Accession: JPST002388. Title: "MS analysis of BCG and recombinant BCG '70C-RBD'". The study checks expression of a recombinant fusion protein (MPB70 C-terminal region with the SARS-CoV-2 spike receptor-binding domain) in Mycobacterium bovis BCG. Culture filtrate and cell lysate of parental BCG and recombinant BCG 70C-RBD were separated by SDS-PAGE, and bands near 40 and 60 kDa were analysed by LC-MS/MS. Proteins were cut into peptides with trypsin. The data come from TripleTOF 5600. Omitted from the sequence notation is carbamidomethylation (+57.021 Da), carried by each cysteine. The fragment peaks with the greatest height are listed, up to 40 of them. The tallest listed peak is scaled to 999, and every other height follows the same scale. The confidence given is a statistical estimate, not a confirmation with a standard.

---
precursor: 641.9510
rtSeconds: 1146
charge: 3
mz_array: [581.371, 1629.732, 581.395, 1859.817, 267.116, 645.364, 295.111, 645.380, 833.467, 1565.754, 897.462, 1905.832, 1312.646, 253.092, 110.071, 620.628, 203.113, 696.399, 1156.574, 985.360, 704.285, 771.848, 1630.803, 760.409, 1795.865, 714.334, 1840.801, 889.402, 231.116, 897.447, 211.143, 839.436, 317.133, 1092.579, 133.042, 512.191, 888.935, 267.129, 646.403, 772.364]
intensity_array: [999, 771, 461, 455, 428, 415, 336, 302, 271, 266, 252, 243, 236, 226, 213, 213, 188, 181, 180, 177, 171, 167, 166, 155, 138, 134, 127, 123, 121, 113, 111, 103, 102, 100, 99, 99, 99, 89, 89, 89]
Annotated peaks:
- y5, 645.380
- y6, 760.409
- y7, 897.462
- y9, 1156.574
- y11, 1312.646
- y12++, 714.334
- y13++, 771.848
- y14, 1629.732
- b2, 295.111
- y6-CH4SO, 696.399
- b7-CH4SO, 704.285
- a2, 267.116
- internal CVHD, 512.191
- H immonium, 110.071
- C(cam) immonium, 133.042
Sequence: M[+15.9949]FSDDGVCVHDPLIM[+15.9949]R
Reliability: 0.99
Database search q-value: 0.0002; Neutral mass: 1922.831 Da; Order not fixed by the main ion series: M1-F2, G6-V7, C8-V9, P12-R16